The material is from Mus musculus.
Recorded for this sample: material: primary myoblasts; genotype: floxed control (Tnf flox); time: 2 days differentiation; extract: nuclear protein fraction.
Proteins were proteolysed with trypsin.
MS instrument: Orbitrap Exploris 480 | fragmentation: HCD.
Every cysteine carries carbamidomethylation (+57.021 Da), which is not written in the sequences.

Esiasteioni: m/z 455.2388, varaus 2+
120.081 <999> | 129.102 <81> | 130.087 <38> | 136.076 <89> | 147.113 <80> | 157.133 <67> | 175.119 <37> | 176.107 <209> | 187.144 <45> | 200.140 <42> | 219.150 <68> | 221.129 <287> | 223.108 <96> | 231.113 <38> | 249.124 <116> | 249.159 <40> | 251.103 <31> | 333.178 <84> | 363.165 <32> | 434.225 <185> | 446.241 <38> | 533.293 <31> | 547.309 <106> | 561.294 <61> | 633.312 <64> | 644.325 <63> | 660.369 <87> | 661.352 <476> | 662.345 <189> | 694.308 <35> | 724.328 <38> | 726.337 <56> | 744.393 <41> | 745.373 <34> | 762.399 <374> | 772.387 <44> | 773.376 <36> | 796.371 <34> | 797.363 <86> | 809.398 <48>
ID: FTNITGEK (99%)
Monoisotopic mass: 908.4603 Da
Mass error: +3.0 ppm
Matched intensity: 66%
Cleavages seen: 6 of 7
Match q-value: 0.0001
Taxon: Mus musculus
Neutral mass: 908.463 Da
Residues whose order the peaks leave open: G6-E7
Labelled peaks:
120.081 <999> imm F | 129.102 <81> y1-18 | 130.087 <38> y1-17 | 136.076 <89> n/a | 147.113 <80> y1 | 157.133 <67> n/a | 175.119 <37> n/a | 176.107 <209> n/a | 187.144 <45> n/a | 200.140 <42> n/a | 219.150 <68> n/a | 221.129 <287> a2 | 223.108 <96> n/a | 231.113 <38> b2-18 | 249.124 <116> b2 | 249.159 <40> n/a | 251.103 <31> n/a | 333.178 <84> y3 | 363.165 <32> b3 | 434.225 <185> y4 | 446.241 <38> n/a | 533.293 <31> n/a | 547.309 <106> y5 | 561.294 <61> n/a | 633.312 <64> n/a | 644.325 <63> y6-17 | 660.369 <87> n/a | 661.352 <476> y6 | 662.345 <189> n/a | 694.308 <35> n/a | 724.328 <38> n/a | 726.337 <56> n/a | 744.393 <41> y7-18 | 745.373 <34> y7-17 | 762.399 <374> y7 | 772.387 <44> n/a | 773.376 <36> n/a | 796.371 <34> n/a | 797.363 <86> n/a | 809.398 <48> n/a